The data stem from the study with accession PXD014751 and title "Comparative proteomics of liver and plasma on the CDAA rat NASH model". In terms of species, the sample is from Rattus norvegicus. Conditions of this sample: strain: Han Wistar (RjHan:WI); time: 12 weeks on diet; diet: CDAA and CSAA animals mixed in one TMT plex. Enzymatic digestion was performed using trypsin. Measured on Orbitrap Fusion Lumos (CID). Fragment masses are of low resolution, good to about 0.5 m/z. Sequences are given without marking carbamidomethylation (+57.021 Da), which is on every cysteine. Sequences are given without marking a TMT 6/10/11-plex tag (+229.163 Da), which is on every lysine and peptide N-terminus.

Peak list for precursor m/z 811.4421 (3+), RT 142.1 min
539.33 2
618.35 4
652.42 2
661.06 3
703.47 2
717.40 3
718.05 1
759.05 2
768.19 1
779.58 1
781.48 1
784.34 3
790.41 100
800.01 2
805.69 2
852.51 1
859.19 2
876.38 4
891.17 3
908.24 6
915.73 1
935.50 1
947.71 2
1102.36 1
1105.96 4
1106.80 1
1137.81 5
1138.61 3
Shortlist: {"SVSDSEKEIM[+15.9949]AEIYK": "high"}
PTMs: oxidation on M10
Elemental formula: C98[13C]12H181N20[15N]3O35S
Bonds covered: 5 of 14
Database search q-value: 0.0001
Protein: Cathepsin B (Ctsb, P00787)
Measured neutral mass: 2431.304 Da
Interpreted peaks:
  539.33 y2
  618.35 b4
  661.06 b8++
  717.40 b9++
  891.17 b12++
  908.24 y11++
  947.71 b13++